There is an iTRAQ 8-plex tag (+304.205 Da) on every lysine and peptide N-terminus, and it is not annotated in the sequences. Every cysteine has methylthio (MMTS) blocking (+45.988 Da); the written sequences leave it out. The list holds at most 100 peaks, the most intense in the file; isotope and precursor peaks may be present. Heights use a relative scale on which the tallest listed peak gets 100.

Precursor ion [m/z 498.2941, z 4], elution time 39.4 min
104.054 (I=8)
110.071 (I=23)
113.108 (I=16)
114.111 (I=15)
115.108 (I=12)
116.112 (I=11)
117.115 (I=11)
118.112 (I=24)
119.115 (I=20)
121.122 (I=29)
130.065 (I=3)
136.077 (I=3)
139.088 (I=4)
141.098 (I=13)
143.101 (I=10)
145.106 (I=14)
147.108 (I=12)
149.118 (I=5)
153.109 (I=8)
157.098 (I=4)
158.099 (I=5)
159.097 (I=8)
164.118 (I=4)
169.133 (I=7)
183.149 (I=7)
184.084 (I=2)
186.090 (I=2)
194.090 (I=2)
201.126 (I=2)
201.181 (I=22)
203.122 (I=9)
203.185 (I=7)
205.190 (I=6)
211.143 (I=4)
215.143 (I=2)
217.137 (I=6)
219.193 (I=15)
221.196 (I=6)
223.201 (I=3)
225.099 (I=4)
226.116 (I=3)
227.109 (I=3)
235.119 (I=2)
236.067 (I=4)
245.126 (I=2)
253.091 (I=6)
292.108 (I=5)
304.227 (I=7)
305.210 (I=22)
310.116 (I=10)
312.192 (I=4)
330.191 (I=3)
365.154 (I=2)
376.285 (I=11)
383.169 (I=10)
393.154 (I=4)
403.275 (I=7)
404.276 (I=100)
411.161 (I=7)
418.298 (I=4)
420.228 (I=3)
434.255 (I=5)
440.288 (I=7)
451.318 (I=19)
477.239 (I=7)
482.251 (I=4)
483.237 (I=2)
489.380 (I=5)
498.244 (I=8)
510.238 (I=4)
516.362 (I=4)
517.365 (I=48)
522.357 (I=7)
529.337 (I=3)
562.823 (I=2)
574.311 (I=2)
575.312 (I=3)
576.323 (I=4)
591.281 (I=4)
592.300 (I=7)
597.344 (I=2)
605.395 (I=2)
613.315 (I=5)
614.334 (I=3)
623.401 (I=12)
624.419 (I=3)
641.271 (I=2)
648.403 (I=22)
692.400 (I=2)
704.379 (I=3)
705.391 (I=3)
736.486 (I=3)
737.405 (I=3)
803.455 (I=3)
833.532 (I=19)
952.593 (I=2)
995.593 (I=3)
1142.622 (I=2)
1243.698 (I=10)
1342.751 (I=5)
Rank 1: VIMVTGDHPITAK - 0.99
Modifications: only the fixed ones
Formula: C75[13C]14H152N22[15N]2O24S
Theoretical neutral mass: 1989.1542 Da
Precursor error: -3.5 ppm
Measured neutral mass: 1989.147 Da
Peak assignments: y_1 = 451.318 | y_2 = 522.357 | y_3 = 623.401 | y_4 = 736.486 | y_5 = 833.532 | y_8 = 1142.622 | y_9 = 1243.698 | y_10 = 1342.751 | y_11^2 = 737.405 | b_1 = 404.276 | b_2 = 517.365 | b_3 = 648.403 | y_3-H2O = 605.395 | y_6-H2O = 952.593 | y_8-H2O^2 = 562.823 | a_1 = 376.285 | a_2 = 489.380 | int. PI-CO = 183.149 | int. PI = 211.143 | int. DH-CO = 225.099 | int. HP = 235.119 | int. DH = 253.091 | int. GDH = 310.116 | int. PIT = 312.192 | int. TGDH = 411.161 | immonium M = 104.054 | immonium H = 110.071 | tag ion = 305.210 | reporter ion = 113.108 | reporter ion = 114.111 | reporter ion = 115.108 | reporter ion = 116.112 | reporter ion = 117.115 | reporter ion = 118.112 | reporter ion = 119.115 | reporter ion = 121.122

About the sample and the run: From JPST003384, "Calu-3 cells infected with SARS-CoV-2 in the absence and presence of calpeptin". The sample analysed here came from Homo sapiens. Sample details: strain: Calu-3; material: cells. Digestion protease: trypsin. Source instrument: TripleTOF 5600.